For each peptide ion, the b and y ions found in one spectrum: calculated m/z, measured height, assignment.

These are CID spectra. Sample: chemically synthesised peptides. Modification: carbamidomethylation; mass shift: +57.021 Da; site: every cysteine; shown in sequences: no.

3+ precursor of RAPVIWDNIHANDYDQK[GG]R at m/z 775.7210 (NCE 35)
228.146 3 b2+
269.179 2 b5++
325.198 2 b3+
330.675 4 y4++
362.219 5 b6++
412.206 4 y5++
417.257 11 y2+
419.732 4 b7++
424.267 16 b4+
469.720 6 y6++
476.754 9 b8++
533.296 12 b9++
537.351 38 b5+
545.315 69 y3+
562.260 8 y8++
601.825 79 b10++
630.789 100 y9++
637.344 47 b11++
660.342 28 y4+
687.331 20 y10++
694.365 41 b12++
723.430 31 b6+
744.353 88 y11++
751.879 75 b13++
801.866 7 y12++
823.406 60 y5+
833.410 16 b14++
838.457 67 b7+
890.924 58 b15++
894.906 14 y13++
938.433 24 y6+
951.448 4 y14++
952.500 52 b8+
954.953 13 b16++
1049.509 25 y16++
1052.476 70 y7+
1065.584 88 b9+
1076.022 19 b17++
1085.027 17 y17++
1123.513 85 y8+
1202.643 5 b10+
1260.572 26 y9+
1273.680 2 b11+
1487.699 1 y11+

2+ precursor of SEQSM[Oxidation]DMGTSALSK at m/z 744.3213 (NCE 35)
217.082 3 b2+
234.145 15 y2+
332.187 1 y7++
345.140 14 b3+
347.229 19 y3+
397.707 5 y8++
418.266 16 y4+
432.173 5 b4+
505.298 34 y5+
528.739 3 y10++
572.255 4 y11++
579.208 14 b5+
606.346 18 y6+
636.284 100 y12++
663.367 93 y7+
694.235 19 b6+
700.805 15 y13++
794.408 37 y8+
825.275 26 b7+
882.297 8 b8+
909.435 58 y9+
983.344 19 b9+
1056.470 26 y10+
1070.376 8 b10+
1141.414 12 b11+
1143.502 64 y11+
1254.498 42 b12+
1271.561 7 y12+
1341.530 11 b13+

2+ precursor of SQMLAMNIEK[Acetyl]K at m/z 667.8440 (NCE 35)
216.098 23 b2+
317.218 20 y2+
347.138 30 b3+
446.261 27 y3+
460.222 20 b4+
531.260 27 b5+
559.345 19 y4+
560.299 20 y9++
594.791 2 b10++
624.328 2 y10++
673.388 19 y5+
776.343 6 b7+
804.428 75 y6+
875.466 100 y7+
889.427 20 b8+
988.550 51 y8+
1018.470 12 b9+
1119.590 59 y9+
1188.575 32 b10+

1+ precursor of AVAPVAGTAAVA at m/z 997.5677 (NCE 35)
509.308 1 b6+
560.304 3 y7+
566.330 1 b7+
667.377 9 b8+
738.414 22 b9+
756.425 14 y9+
809.452 36 b10+
827.462 7 y10+
908.520 100 b11+

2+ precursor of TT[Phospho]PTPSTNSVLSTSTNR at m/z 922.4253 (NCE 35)
289.162 2 y2+
390.210 7 y3+
477.242 17 y4+
481.169 2 b4+
578.289 20 y5+
665.321 31 y6+
682.344 18 y13++
732.868 2 y14++
766.302 6 b7+
778.405 21 y7+
781.394 100 y15++
871.901 2 y16++
877.474 12 y8+
880.345 6 b8+
964.506 10 y9+
1078.549 3 y10+
1179.596 8 y11+
1363.681 18 y13+
1367.609 1 b13+
1464.729 7 y14+
1561.782 2 y15+

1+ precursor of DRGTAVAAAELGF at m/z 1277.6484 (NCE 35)
671.347 2 b7+
742.384 1 b8+
813.421 2 b9+
942.464 20 b10+
1055.548 3 b11+
1112.569 11 b12+
1162.621 100 y12+

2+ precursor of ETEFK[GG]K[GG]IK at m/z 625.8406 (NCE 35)
231.098 3 b2+
260.197 16 y2+
360.140 4 b3+
372.740 11 y4++
375.177 3 b5++
446.274 43 y5++
496.246 8 b6++
502.335 100 y3+
507.209 7 b4+
510.795 34 y6++
552.788 15 b7++
561.319 49 y7++
744.473 54 y4+
749.346 11 b5+
891.541 31 y5+
991.484 11 b6+
1020.584 11 y6+
1104.568 33 b7+
1121.631 1 y7+

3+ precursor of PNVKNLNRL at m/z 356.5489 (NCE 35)
212.103 14 b2+
220.137 2 b4++
258.169 2 y4++
277.158 2 b5++
288.203 3 y2+
311.171 11 b3+
315.190 2 y5++
333.700 2 b6++
379.238 14 y6++
402.246 25 y3+
428.772 49 y7++
439.266 7 b4+
468.772 5 b8++
485.793 100 y8++
515.330 18 y4+
629.373 14 y5+
757.468 2 y6+